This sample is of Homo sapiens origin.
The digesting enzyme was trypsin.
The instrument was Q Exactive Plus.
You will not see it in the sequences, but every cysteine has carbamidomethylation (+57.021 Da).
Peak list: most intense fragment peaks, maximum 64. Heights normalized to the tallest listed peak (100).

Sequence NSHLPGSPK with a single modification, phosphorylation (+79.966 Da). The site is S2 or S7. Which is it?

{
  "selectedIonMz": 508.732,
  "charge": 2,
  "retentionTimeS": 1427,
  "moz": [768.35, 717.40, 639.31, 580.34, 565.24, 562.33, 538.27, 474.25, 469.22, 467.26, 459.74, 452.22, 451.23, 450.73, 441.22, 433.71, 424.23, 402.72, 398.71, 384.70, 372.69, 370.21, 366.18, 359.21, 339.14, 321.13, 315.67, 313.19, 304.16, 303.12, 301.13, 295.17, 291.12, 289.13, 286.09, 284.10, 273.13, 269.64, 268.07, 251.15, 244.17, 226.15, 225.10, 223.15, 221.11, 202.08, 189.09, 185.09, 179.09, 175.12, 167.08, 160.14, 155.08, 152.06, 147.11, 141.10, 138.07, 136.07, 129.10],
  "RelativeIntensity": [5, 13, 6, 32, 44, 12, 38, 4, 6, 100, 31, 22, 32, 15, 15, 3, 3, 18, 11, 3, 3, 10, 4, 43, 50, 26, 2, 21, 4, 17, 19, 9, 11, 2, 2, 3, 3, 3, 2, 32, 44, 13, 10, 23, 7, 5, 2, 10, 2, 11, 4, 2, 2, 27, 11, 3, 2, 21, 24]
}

The ion evidence from b3 at 339.14, b4 at 452.22 and y5 at 565.24 matches a modified S7 and not a modification on S2. Modification site S7, peptide NSHLPGS[Phospho]PK.

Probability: 99%
Fragment annotation: y1 147.11, y2 244.17, y5 565.24, b2 202.08, b3 339.14, b4 452.22, y1-H2O 129.10, y2-H2O 226.15, y3-H3PO4 313.19, y4-H3PO4 370.21, y5-H3PO4 467.26, y6-H3PO4 580.34, y7-H3PO4 717.40, y7-H3PO4 2+ 359.21, y8-H3PO4 2+ 402.72, b3-H2O 321.13, a4 424.23, prec-H3PO4 2+ 459.74, int. PG 155.08, int. HL-CO 223.15, int. SH 225.10, int. HL 251.15